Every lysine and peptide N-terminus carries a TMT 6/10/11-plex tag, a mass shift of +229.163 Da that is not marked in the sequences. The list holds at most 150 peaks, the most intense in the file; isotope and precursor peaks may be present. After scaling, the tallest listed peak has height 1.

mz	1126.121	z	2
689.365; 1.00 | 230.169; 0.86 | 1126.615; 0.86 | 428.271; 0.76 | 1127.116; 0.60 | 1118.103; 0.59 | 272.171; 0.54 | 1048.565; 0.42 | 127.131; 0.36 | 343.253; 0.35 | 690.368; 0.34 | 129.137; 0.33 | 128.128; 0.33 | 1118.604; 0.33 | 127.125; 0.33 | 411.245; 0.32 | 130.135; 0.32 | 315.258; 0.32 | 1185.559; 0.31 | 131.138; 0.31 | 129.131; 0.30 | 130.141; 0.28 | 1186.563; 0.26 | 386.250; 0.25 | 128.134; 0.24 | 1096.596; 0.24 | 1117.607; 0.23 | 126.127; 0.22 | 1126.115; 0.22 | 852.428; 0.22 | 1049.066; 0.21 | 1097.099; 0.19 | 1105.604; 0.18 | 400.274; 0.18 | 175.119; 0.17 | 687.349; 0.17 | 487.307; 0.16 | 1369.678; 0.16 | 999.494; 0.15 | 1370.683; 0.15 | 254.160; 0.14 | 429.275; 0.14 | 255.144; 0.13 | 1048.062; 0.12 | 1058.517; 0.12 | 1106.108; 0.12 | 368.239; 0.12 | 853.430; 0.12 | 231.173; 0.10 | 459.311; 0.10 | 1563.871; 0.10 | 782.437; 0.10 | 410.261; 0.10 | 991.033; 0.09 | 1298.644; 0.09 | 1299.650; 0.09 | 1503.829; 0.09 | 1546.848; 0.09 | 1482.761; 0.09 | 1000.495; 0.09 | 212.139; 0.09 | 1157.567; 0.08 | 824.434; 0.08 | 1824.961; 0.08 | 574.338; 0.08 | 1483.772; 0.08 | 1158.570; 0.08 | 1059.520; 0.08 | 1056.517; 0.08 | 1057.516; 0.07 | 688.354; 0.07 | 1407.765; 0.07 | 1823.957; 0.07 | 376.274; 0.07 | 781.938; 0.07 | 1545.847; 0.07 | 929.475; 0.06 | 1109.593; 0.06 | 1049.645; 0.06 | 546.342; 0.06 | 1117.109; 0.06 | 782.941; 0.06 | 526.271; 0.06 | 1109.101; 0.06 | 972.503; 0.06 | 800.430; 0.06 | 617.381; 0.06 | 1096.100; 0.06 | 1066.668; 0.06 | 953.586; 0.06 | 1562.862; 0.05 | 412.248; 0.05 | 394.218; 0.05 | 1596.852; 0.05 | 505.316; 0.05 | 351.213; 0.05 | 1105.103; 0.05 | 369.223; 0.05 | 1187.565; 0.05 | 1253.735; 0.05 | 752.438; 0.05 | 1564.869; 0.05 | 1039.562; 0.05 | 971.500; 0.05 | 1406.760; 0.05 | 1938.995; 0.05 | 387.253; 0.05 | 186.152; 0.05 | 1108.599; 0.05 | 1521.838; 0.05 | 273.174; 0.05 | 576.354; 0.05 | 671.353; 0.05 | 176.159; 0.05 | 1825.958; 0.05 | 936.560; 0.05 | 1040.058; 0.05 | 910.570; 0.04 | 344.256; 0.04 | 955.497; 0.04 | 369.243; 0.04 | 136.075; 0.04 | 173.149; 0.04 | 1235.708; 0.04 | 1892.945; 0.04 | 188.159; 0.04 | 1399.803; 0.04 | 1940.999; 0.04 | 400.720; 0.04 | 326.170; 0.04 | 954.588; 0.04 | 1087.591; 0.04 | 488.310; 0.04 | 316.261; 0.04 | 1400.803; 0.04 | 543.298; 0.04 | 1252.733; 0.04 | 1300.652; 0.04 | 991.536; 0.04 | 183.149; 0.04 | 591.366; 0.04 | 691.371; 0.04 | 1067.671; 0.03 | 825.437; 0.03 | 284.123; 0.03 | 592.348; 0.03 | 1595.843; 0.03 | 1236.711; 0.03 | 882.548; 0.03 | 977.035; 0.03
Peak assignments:
ion	m/z
y1+ +R	175.119
y2+ +P	272.171
y3+ +R	428.271
y4+ +D	543.298
y7+ +LLL	882.548
y8+ +A	953.586
y9+ +I	1066.668
y11+ +GE	1252.733
y12+ +F	1399.803
y13+ +Y	1562.862
y13++	781.938
b1+ +L	343.253
b2+ +G	400.274
b3+ +S	487.307
b4+ +S	574.338
b5+ +D	689.365
b6+ +Y	852.428
b7+ +F	999.494
b8+ +G	1056.517
b9+ +E	1185.559
b10+ +I	1298.644
b11+ +A	1369.678
b12+ +L	1482.761
b13+ +L	1595.843
b15+ +LD	1823.957
y2-H2O+	254.160
y2-NH3+	255.144
y3-H2O+	410.261
y3-NH3+	411.245
y4-NH3+	526.271
y6-NH3+	752.438
y8-NH3+	936.560
y9-NH3+	1049.645
y11-NH3+	1235.708
y13-NH3+	1545.847
b5-H2O+	671.353
a1+	315.258
a3+	459.311
a4+	546.342
a6+	824.434
a7+	971.500
a9+	1157.567
prec-H2O++	1117.109
prec-NH3++	1117.607
prec++	1126.115
immonium Y	136.075
intact tag	230.169
tag reporter	126.127
tag reporter	127.125
tag reporter	127.131
tag reporter	128.128
tag reporter	128.134
tag reporter	129.131
tag reporter	129.137
tag reporter	130.135
tag reporter	130.141
tag reporter	131.138
intact tag isotope	231.173
y2+ isotope	273.174
a1+ isotope	316.261
b1+ isotope	344.256
y3-NH3+ isotope	412.248
y3+ isotope	429.275
b3+ isotope	488.310
b5+ isotope	690.368
b5+ 2nd isotope	691.371
y13++ isotope	782.437
y13++ 2nd isotope	782.941
a6+ isotope	825.437
b6+ isotope	853.430
y8+ isotope	954.588
b7+ isotope	1000.495
b8+ isotope	1057.516
y9+ isotope	1067.671
prec-NH3++ isotope	1118.103
prec-NH3++ 2nd isotope	1118.604
a9+ isotope	1158.570
b9+ isotope	1186.563
b9+ 2nd isotope	1187.565
y11-NH3+ isotope	1236.711
y11+ isotope	1253.735
b10+ isotope	1299.650
b10+ 2nd isotope	1300.652
b11+ isotope	1370.683
y12+ isotope	1400.803
b12+ isotope	1483.772
y13-NH3+ isotope	1546.848
y13+ isotope	1563.871
y13+ 2nd isotope	1564.869
b13+ isotope	1596.852
b15+ isotope	1824.961
b15+ 2nd isotope	1825.958
Call: LGSSDYFGEIALLLDRPR (prob. 0.99)
Formula: C99[13C]4H164N25[15N]O30
Share of listed intensity explained: 71%
Backbone bonds with an ion: 17 of 17
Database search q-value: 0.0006
Observed mass: 2250.227 Da
Stretches of unproven order: none

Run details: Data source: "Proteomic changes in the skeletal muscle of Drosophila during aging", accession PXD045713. The sample comes from Drosophila melanogaster. Digestion protease: trypsin. Acquisition: HCD on Orbitrap Fusion.